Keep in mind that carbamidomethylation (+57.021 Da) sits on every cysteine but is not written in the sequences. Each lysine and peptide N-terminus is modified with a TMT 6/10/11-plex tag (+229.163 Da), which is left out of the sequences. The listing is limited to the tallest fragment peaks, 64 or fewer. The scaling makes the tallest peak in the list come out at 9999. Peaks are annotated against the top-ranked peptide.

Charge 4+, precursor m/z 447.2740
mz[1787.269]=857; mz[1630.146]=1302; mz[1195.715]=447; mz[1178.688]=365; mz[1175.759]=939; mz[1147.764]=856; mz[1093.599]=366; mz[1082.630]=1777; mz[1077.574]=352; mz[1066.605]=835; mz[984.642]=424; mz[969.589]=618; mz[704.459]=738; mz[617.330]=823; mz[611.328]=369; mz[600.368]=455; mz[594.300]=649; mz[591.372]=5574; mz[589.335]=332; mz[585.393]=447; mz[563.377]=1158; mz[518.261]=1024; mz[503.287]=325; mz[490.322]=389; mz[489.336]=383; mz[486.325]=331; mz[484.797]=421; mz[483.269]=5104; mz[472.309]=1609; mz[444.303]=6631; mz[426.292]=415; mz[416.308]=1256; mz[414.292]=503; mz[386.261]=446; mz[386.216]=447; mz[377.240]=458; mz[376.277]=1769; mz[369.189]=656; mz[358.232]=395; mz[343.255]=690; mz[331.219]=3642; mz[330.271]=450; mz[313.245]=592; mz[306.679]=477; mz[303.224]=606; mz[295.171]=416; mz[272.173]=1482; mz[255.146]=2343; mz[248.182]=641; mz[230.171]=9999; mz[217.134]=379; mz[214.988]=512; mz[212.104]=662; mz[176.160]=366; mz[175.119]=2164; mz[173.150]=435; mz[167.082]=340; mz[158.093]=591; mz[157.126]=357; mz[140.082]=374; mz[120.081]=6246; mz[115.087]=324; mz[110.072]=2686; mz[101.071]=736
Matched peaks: 101.071 Q immonium; 120.081 F immonium; 158.093 y1-NH3; 175.119 y1; 212.104 internal PN; 230.171 whole tag; 255.146 y2-NH3; 272.173 y2; 303.224 a1; 331.219 b1; 369.189 y3-NH3; 386.216 y3; 416.308 a2; 426.292 b2-H2O; 444.303 b2; 472.309 internal NK; 483.269 y4; 484.797 y6++; 486.325 internal KQ; 563.377 a3; 585.393 internal LNK; 591.372 b3; 594.300 y5-NH3; 600.368 internal NKQ; 611.328 y5; 704.459 b4; 1082.630 y7; 1147.764 a6; 1175.759 b6; 1178.688 y8-NH3; 1195.715 y8
Top candidate: TIFLNKQPNPR, firm
PTMs: only the fixed ones
Molecular formula: C76[13C]8H138N20[15N]2O20
Mass error: +0.1 ppm
Cleavages seen: 10 of 10
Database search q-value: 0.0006
Source protein: SUMO-activating enzyme subunit 2 (UBA2, Q9UBT2)
Residues: 415-425
Organism: Homo sapiens
Measured neutral mass: 1785.067 Da
Residues whose order the peaks leave open: none

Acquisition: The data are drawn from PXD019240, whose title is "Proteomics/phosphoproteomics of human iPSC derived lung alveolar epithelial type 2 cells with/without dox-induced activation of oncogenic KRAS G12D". The sample comes from Homo sapiens. Sample conditions: strain: iPSC line with NKX2-1 GFP and SFTPC tdTomato reporters; material: iPSC-derived alveolar epithelial type 2 cells; genotype: doxycycline-inducible KRAS G12D in AAVS1; extract: whole proteome; tmt mix: doxycycline vs vehicle. Proteins were digested with trypsin. Measured on Q Exactive HF-X. Processing: isotope clusters collapsed and converted to charge 1; other peaks left as measured.